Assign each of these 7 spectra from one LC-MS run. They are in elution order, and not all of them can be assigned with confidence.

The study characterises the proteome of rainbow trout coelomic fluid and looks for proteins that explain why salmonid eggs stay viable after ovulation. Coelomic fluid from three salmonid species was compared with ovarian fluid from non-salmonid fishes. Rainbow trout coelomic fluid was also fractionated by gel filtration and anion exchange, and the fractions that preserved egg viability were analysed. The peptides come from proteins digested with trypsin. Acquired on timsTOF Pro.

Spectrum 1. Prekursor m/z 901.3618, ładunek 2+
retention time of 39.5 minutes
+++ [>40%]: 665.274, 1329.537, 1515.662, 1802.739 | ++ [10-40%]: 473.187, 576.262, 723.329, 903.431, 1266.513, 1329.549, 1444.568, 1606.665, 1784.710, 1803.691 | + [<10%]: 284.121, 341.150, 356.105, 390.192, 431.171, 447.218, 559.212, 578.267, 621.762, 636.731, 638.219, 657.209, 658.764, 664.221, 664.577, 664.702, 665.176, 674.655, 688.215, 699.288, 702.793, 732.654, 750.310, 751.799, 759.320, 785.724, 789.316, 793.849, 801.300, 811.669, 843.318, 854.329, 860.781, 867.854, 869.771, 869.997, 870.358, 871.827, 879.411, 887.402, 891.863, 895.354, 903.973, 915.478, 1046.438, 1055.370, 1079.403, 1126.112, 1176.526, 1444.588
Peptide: VEEDPEGC[Carbamidomethyl]YFEGDQK (confidence 99%)
Calculated monoisotopic mass: 1800.7149 Da
Matched peaks: y3 at 390.192; y4 at 447.218; y5 at 576.262; y6 at 723.329; y8 at 1046.438; y11 at 1329.537; y11^2 at 665.274; y12 at 1444.568; b4 at 473.187; b6 at 699.288; b9 at 1079.403; y14-NH3^2 at 843.318

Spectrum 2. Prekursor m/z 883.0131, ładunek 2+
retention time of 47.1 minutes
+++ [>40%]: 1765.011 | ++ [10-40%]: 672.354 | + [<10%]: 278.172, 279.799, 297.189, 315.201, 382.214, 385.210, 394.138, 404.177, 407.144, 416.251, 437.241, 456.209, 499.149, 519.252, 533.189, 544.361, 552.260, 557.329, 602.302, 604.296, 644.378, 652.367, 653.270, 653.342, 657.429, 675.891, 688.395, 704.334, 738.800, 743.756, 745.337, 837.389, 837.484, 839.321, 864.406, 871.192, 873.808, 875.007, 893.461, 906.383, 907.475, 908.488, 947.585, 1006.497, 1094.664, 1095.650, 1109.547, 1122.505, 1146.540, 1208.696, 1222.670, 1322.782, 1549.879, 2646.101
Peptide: SKVEIDPLPEIKPATK (confidence 90%)
Calculated monoisotopic mass: 1764.0033 Da
Protein: Complement component 4 (c4, A0A8C1M4J6)
Matched peaks: y4 at 416.251; y6 at 657.429; y11 at 1208.696; y14 at 1549.879; b3 at 315.201; b5 at 557.329; b6 at 672.354; b3-H2O at 297.189; p at 1765.011

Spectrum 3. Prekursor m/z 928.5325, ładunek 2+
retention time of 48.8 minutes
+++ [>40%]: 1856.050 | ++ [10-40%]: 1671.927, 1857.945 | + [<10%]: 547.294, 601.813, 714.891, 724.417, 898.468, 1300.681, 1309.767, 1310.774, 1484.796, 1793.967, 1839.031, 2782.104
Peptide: AIPGAHPWQVSIQVKPK (confidence 60%)
Matched peaks: y11 at 1309.767; y15 at 1671.927; b6 at 547.294; b14 at 1484.796; p at 1856.050; y11 13C at 1310.774

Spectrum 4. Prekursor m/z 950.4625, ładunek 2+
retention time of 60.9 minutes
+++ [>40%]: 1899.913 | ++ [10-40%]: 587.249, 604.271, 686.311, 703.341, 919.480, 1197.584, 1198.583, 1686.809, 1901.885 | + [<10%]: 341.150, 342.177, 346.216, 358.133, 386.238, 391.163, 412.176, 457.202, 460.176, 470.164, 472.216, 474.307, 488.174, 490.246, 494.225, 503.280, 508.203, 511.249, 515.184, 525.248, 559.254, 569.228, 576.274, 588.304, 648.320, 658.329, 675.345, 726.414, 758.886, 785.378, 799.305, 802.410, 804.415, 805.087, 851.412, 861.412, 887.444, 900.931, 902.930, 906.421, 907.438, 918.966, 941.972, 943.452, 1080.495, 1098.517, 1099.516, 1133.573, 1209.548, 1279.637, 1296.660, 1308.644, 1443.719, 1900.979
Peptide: VDGNAFVVFGVM[Oxidation]EDEKK (confidence 90%)
Calculated monoisotopic mass: 1898.9084 Da
Matched peaks: y5 at 648.320; y9 at 1098.517; y10 at 1197.584; y11 at 1296.660; y12 at 1443.719; y16^2 at 900.931; b5 at 457.202; b6 at 604.271; b7 at 703.341; b8 at 802.410; y3-H2O at 386.238; y8-CH4SO at 887.444; y9-H2O at 1080.495; y11-NH3 at 1279.637; b6-NH3 at 587.249; b7-NH3 at 686.311; b8-NH3 at 785.378; a6 at 576.274; a7 at 675.345; p at 1899.913; int(FVV) at 346.216; y10 13C at 1198.583

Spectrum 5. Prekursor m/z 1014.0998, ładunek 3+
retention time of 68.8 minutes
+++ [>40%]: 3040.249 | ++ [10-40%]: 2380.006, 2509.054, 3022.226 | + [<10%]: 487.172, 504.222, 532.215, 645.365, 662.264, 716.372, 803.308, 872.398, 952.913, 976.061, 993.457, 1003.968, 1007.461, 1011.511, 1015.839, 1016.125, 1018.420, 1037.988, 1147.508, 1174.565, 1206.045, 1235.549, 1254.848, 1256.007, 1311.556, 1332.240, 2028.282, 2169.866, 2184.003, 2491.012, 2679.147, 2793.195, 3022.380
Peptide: SC[Carbamidomethyl]NGLESC[Carbamidomethyl]EVC[Carbamidomethyl]ATHTVFTDPC[Carbamidomethyl]FGTYK (confidence 90%)
Calculated monoisotopic mass: 3039.2507 Da
Matched peaks: y7 at 872.398; y10 at 1235.549; y16^2 at 952.913; y20 at 2380.006; y21 at 2509.054; y22^2 at 1311.556; y23 at 2679.147; y24 at 2793.195; b5 at 532.215; b14^2 at 803.308; y17-H2O^2 at 993.457; y21-H2O at 2491.012; b18-H2O^2 at 1018.420; a5 at 504.222; p at 3040.249

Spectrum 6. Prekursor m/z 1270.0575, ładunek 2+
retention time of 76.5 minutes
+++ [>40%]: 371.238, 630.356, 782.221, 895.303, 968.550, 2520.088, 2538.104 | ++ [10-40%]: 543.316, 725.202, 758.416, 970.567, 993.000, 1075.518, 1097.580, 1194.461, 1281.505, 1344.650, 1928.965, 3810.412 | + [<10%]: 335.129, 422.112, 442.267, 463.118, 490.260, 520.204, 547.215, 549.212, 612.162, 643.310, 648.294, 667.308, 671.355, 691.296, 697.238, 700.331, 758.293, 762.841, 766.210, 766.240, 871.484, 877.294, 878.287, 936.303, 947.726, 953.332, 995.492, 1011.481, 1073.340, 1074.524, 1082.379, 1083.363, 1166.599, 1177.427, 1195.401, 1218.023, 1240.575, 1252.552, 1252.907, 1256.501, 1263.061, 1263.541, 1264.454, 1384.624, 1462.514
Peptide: C[Carbamidomethyl]SC[Carbamidomethyl]YGNGIGELAC[Carbamidomethyl]EPLQSTAPVR (confidence 90%)
Calculated monoisotopic mass: 2538.1301 Da
Matched peaks: y3 at 371.238; y4 at 442.267; y5 at 543.316; y6 at 630.356; y7 at 758.416; y8 at 871.484; y9 at 968.550; y10 at 1097.580; y11-NH3 at 1240.575; b6-NH3 at 725.202; b7-NH3 at 782.221; b8-NH3 at 895.303; b11-NH3 at 1194.461

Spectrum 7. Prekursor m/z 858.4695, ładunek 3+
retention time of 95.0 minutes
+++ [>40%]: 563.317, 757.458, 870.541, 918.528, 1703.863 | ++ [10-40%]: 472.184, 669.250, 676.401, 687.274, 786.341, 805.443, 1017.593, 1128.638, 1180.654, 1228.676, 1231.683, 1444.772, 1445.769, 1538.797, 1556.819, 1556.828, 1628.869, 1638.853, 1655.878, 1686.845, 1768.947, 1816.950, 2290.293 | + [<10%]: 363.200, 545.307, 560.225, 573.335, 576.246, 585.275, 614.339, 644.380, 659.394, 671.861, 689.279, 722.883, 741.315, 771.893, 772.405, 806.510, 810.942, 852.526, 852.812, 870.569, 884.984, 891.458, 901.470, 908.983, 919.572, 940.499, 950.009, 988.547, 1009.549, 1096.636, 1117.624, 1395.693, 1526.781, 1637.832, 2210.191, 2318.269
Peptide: SKFPLALIPEMNSQVLELPYVGK (confidence 99%)
Calculated monoisotopic mass: 2572.3975 Da
Matched peaks: y5 at 563.317; y6 at 676.401; y7 at 805.443; y8 at 918.528; y9 at 1017.593; y15 at 1703.863; y16 at 1816.950; y16^2 at 908.983; b3 at 363.200; b5 at 573.335; b6 at 644.380; b7 at 757.458; b8 at 870.541; b10 at 1096.636; b11^2 at 614.339; b14 at 1556.819; b15 at 1655.878; b16 at 1768.947; b16^2 at 884.984; y10-NH3 at 1128.638; y15-NH3 at 1686.845; b8-H2O at 852.526; b14-H2O at 1538.797; b15-NH3 at 1638.853; b17-H2O^2 at 940.499; int(PEMN) at 472.184; int(PEMNSQ) at 687.274